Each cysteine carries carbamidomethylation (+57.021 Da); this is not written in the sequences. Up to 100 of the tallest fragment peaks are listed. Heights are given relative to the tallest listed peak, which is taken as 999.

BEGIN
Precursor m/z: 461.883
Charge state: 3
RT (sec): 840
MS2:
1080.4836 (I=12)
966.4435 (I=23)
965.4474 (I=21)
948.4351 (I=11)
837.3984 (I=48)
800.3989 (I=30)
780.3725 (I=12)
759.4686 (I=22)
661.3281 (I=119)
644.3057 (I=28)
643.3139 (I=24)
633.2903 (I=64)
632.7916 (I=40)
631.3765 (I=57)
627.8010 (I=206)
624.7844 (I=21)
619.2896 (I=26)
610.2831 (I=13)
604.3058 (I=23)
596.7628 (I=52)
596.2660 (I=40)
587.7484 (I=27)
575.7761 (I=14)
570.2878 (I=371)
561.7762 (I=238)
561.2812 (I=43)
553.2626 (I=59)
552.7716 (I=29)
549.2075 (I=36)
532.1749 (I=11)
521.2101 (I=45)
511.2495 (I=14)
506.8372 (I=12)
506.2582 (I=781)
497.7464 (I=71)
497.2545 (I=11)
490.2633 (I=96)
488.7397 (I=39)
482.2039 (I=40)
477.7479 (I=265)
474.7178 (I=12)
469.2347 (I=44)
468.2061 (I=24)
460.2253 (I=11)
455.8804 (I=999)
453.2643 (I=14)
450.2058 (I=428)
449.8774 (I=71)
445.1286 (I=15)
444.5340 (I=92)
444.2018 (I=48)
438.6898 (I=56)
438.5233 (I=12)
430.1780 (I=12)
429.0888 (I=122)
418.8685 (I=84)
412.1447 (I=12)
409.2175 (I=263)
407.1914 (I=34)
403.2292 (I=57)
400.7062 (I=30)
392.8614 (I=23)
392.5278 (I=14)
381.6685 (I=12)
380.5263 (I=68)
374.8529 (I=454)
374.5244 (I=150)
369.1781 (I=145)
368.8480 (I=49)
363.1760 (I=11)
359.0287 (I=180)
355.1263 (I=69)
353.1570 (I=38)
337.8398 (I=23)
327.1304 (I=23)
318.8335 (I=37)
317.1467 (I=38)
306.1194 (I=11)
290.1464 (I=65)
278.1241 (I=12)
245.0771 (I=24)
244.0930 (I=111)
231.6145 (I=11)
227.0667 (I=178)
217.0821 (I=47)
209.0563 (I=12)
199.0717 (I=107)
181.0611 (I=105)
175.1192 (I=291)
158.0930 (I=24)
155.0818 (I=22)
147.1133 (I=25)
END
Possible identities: {"EDQGHRGNSLDR": "confident"}
Modifications: none
Formula: C53H86N22O22
Calculated monoisotopic mass: 1382.6287 Da
Explained intensity: 63%
Precursor neutral mass: 1382.627 Da
Fragment annotation: 175.1192 (y_1); 290.1464 (y_2); 403.2292 (y_3); 490.2633 (y_4); 604.3058 (y_5); 661.3281 (y_6); 409.2175 (y_7++); 477.7479 (y_8++); 506.2582 (y_9++); 337.8398 (y_9+++); 570.2878 (y_10++); 380.5263 (y_10+++); 627.8010 (y_11++); 418.8685 (y_11+++); 245.0771 (b_2); 158.0930 (y_1-NH3); 643.3139 (y_6-H2O); 644.3057 (y_6-NH3); 800.3989 (y_7-NH3); 400.7062 (y_7-NH3++); 469.2347 (y_8-NH3++); 497.2545 (y_9-H2O++); 497.7464 (y_9-NH3++); 561.2812 (y_10-H2O++); 561.7762 (y_10-NH3++); 619.2896 (y_11-NH3++); 227.0667 (b_2-H2O); 355.1263 (b_3-H2O); 412.1447 (b_4-H2O); 549.2075 (b_5-H2O); 353.1570 (b_6-H2O++); 381.6685 (b_7-H2O++); 438.6898 (b_8-H2O++); 482.2039 (b_9-H2O++); 596.2660 (b_11-H2O++); 217.0821 (a_2); 455.8804 (p-H2O+++); 244.0930 (int(DQ)); 596.7628 (b_11-H2O++ isotope)

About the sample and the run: The material is from Homo sapiens. Sample conditions: strain: HEK293T; material: virus-like particles; genotype: GAG-unrelated bait (control). Proteolytic enzyme: trypsin. For these spectra the fragmentation method was HCD.